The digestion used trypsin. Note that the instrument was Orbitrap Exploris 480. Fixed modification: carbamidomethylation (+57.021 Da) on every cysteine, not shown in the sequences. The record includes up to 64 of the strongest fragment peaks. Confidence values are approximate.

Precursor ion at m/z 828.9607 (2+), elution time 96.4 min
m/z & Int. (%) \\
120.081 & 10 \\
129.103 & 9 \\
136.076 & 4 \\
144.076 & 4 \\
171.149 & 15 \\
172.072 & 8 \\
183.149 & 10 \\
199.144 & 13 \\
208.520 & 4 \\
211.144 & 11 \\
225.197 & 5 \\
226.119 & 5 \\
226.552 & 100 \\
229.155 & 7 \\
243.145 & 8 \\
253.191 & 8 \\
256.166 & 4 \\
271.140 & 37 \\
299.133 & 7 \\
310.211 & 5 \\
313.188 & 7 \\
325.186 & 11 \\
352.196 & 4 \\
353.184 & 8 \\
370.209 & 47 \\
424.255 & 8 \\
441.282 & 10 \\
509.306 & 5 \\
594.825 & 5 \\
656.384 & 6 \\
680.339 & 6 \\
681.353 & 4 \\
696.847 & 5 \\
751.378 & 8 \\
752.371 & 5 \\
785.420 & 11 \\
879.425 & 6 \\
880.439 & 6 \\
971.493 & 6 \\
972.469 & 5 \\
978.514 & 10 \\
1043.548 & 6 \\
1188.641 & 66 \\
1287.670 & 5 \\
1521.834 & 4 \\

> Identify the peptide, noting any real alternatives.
{"VVNGVPIVQAFEWAK": 0.99}

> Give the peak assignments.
[(680.34, "y5"), (751.38, "y6"), (879.43, "y7"), (978.51, "y8"), (1188.64, "y10"), (594.83, "y10²⁺"), (199.14, "b2"), (313.19, "b3"), (370.21, "b4"), (129.10, "y1-H2O"), (352.20, "b4-H2O"), (353.18, "b4-NH3"), (171.15, "a2"), (271.14, "internal-VNG"), (310.21, "internal-VPI"), (509.31, "internal-PIVQA"), (120.08, "imm. F")]

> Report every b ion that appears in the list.
b2, b3 and b4.

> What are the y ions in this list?
y5, y6, y7, y8 and y10.

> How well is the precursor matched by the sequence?
Calculation gives m/z 828.9590, hence an error of +2.0 ppm.